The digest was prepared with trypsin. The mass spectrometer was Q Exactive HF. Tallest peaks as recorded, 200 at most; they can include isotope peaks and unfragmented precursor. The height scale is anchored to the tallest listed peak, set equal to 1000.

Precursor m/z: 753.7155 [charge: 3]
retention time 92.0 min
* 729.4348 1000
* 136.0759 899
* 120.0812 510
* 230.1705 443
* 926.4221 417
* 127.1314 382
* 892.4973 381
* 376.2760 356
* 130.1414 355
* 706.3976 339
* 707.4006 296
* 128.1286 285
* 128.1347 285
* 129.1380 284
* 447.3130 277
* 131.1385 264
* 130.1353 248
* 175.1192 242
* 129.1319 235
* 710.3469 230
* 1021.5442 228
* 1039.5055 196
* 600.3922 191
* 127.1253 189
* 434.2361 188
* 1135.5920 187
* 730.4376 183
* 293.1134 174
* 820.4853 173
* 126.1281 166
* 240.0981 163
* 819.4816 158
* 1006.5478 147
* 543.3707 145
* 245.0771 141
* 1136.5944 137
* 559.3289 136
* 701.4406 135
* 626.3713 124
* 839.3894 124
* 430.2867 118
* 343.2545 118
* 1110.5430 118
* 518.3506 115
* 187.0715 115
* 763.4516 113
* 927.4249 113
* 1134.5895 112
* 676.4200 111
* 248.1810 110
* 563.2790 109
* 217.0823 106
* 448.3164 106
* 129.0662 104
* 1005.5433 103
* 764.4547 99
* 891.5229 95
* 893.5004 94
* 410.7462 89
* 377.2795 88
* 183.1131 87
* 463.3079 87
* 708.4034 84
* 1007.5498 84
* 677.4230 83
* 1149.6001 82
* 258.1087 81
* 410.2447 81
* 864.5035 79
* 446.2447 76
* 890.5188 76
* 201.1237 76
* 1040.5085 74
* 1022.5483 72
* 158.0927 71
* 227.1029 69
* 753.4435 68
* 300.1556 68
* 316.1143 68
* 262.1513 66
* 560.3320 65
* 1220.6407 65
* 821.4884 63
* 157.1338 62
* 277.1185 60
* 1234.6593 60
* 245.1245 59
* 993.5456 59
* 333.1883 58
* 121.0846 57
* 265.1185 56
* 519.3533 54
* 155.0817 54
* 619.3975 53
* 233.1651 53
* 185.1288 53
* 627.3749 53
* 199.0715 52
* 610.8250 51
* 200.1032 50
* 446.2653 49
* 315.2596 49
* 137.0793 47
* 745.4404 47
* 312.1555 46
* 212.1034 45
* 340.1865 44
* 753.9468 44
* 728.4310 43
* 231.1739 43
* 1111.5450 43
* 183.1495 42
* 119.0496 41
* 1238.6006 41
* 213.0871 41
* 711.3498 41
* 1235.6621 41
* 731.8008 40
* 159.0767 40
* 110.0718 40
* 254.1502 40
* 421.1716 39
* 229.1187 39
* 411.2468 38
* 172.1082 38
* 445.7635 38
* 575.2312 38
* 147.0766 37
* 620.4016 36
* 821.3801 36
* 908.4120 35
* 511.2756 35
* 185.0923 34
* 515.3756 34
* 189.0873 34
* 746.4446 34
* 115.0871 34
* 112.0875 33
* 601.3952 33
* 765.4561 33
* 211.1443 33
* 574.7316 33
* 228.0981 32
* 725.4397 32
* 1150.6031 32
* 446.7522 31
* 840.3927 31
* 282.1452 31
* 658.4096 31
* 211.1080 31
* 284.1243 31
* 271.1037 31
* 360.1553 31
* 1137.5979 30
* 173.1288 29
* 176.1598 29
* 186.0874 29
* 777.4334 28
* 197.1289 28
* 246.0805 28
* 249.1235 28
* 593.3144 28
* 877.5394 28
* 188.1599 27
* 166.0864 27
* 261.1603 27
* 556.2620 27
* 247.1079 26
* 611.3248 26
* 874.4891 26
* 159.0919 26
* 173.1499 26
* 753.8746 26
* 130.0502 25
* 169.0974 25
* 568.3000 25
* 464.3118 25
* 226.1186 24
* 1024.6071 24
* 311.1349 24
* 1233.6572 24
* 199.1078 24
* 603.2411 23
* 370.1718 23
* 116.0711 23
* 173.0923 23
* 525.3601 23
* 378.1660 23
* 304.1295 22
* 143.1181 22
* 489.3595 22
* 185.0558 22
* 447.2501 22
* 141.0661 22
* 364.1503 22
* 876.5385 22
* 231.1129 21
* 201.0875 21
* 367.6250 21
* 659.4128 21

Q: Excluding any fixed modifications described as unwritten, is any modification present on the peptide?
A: Yes, report a TMT 6/10/11-plex tag on the N-terminus.

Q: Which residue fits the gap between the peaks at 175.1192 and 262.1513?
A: gap=87.0321; residue=serine (S); residue mass=87.0320

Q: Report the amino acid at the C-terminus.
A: R, that is, arginine.

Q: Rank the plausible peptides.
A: [TMT6plex]-LSLGEYEQALSEFETASR
Assignment confidence: confident, 99%

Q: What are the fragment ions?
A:
112.0875: Imm-R-NH3
120.0812: Imm-F
121.0846: Imm-F M+1
126.1281: tag reporter
127.1253: tag reporter
127.1314: tag reporter
128.1286: tag reporter
128.1347: tag reporter
129.1319: tag reporter
129.1380: tag reporter
130.1353: tag reporter
130.1414: tag reporter
131.1385: tag reporter
136.0759: Imm-Y
137.0793: Imm-Y M+1
141.0661: int. AS-H2O
155.0817: int. TA-H2O
157.1338: int. AL-CO
158.0927: y(1)-NH3+
159.0767: int. AS
172.1082: int. QA-CO
173.0923: int. TA
173.1288: int. SL-CO
175.1192: y(1)+
183.1131: int. SL-H2O
185.1288: int. AL
187.0715: int. GE
189.0873: int. SE-CO
199.0715: int. SE-H2O
200.1032: int. QA
201.1237: int. SL
217.0823: int. SE
230.1705: intact tag
231.1739: intact tag M+1
240.0981: int. EQ-H2O
245.1245: y(2)-NH3+
249.1235: int. EF-CO
258.1087: int. EQ
262.1513: y(2)+
265.1185: int. EY-CO
277.1185: int. EF
282.1452: y(5)++
293.1134: int. EY
300.1556: int. LGE
315.2596: a(1)+
333.1883: y(3)+
343.2545: b(1)+
360.1553: int. FET-H2O
364.1503: int. SEF
378.1660: int. FET
421.1716: int. YEQ
430.2867: b(2)+
434.2361: y(4)+
515.3756: a(3)+
525.3601: b(3)-H2O+
543.3707: b(3)+
563.2790: y(5)+
600.3922: b(4)+
601.3952: b(4)+ M+1
701.4406: a(5)+
710.3469: y(6)+
711.3498: y(6)+ M+1
729.4348: b(5)+
730.4376: b(5)+ M+1
821.3801: y(7)-H2O+
839.3894: y(7)+
840.3927: y(7)+ M+1
864.5035: a(6)+
874.4891: b(6)-H2O+
892.4973: b(6)+
893.5004: b(6)+ M+1
908.4120: y(8)-H2O+
926.4221: y(8)+
927.4249: y(8)+ M+1
993.5456: a(7)+
1021.5442: b(7)+
1022.5483: b(7)+ M+1
1039.5055: y(9)+
1040.5085: y(9)+ M+1
1110.5430: y(10)+
1111.5450: y(10)+ M+1
1149.6001: b(8)+
1150.6031: b(8)+ M+1
1220.6407: b(9)+
1238.6006: y(11)+
Probable second peptide in the scan: [TMT6plex]-SELFIADEVFLSGTAAK[TMT6plex] (3+), giving y(1)+ 376.2760, b(2)+ 446.2447, y(2)+ 447.3130, y(3)+ 518.3506, b(3)+ 559.3289, y(4)+ 619.3975, y(5)+ 676.4200, b(4)+ 706.3976, y(6)+ 763.4516, b(5)+ 819.4816, y(7)+ 876.5385, b(6)+ 890.5188, b(7)+ 1005.5433, b(8)+ 1134.5895, b(9)+ 1233.6572